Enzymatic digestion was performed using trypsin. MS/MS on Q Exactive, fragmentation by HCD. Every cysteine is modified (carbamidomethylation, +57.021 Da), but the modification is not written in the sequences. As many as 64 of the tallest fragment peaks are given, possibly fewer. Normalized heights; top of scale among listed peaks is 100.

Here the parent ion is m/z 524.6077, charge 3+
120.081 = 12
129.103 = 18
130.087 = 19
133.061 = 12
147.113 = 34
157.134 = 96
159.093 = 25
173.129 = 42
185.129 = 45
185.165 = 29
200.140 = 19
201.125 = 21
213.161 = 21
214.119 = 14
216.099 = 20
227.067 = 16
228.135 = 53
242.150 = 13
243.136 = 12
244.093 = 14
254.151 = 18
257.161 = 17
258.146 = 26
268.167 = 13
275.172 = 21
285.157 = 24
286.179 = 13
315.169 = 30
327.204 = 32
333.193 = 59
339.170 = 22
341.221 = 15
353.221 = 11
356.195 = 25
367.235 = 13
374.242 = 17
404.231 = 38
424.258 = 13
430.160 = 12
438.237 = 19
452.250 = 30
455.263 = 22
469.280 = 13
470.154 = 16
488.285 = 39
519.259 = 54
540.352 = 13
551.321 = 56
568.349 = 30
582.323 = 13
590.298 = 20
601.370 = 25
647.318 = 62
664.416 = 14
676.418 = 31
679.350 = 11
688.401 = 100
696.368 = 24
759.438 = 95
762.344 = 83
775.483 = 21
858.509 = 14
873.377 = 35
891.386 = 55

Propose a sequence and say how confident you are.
{"VLNLGAIEDGADAWK": "99%"}

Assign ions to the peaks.
y1 147.113 | y2 333.193 | y3 404.231 | y4 519.259 | y5 590.298 | y6 647.318 | y7 762.344 | y8 891.386 | b2 213.161 | b3 327.204 | b6 568.349 | y1-H2O 129.103 | y1-NH3 130.087 | y8-H2O 873.377 | b6-NH3 551.321 | a2 185.165 | a6 540.352 | int LGA 242.150 | int DGA 244.093 | int NLG 285.157 | int LNL 341.221 | int NLGA 356.195 | Imm-W 159.093
Probable second peptide in the scan: ALTVNTNVASLNVQK, charge 3, m/z 524.63; its peaks: b2 185.129 | y2 275.172 | b3 286.179 | y3 374.242 | y4 488.285 | y5 601.370 | y6 688.401 | y7 759.438 | y8 858.509